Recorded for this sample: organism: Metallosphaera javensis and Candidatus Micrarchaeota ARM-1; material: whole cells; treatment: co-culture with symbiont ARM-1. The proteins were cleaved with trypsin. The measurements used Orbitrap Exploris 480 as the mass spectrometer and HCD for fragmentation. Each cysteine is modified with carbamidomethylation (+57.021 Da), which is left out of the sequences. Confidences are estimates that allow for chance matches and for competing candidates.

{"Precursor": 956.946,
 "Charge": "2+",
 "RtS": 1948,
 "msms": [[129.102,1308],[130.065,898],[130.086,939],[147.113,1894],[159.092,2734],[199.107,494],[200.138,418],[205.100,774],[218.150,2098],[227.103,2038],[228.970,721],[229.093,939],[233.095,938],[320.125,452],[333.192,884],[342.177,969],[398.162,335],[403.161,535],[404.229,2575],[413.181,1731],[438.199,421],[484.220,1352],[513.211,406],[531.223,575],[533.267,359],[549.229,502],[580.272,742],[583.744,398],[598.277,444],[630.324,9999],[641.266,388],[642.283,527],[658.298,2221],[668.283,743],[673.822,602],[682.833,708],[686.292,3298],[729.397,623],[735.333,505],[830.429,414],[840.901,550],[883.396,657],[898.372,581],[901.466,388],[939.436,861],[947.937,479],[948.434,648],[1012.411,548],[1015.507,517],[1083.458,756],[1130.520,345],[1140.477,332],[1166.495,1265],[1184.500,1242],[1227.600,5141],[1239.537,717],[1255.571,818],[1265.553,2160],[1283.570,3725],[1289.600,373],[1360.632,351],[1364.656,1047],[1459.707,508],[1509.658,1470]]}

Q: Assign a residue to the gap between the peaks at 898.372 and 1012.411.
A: It works out to 114.039, which fits asparagine (N) (residue mass 114.043).

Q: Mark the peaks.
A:
y(1)-H2O: 129.102
y(1)-NH3: 130.086
y(1): 147.113
immonium W: 159.092
int. PE-CO: 199.107
y(2)-H2O: 200.138
a(2): 205.100
y(2): 218.150
int. PE: 227.103
b(2): 233.095
b(3): 320.125
b(4)-H2O: 403.161
y(3): 404.229
int. PEW: 413.181
int. PEWA: 484.220
b(5)-H2O: 531.223
y(4): 533.267
b(5): 549.229
b(11)-H2O 2+: 583.744
y(5): 630.324
b(12) 2+: 642.283
a(6): 658.298
b(6)-H2O: 668.283
y(12)-H2O 2+: 673.822
y(12) 2+: 682.833
b(6): 686.292
y(6): 729.397
y(7): 830.429
y(15) 2+: 840.901
b(8): 898.372
y(8): 901.466
precursor-H2O 2+: 947.937
precursor-NH3 2+: 948.434
b(9): 1012.411
y(9): 1015.507
b(10): 1083.458
b(11)-H2O: 1166.495
b(11): 1184.500
y(11): 1227.600
a(12): 1255.571
b(12)-H2O: 1265.553
b(12): 1283.570
y(12): 1364.656
b(14): 1509.658

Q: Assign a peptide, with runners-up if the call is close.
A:
1. TMSTQHPDNATVPEWAK - 0.99

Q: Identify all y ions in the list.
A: y1, y2, y3, y4, y5, y6, y7, y8, y9, y11, y12 and y15.

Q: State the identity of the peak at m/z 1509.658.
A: The signal at m/z 1509.658 is annotated b(14): the first 14 residues (TMSTQHPDNATVPE), charge 1+.

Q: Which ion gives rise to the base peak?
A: The ion y(5) gives the peak at m/z 630.324; it corresponds to the last 5 residues (PEWAK), charge 1+.

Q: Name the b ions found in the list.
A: b2, b3, b5, b6, b8, b9, b10, b11, b12 and b14.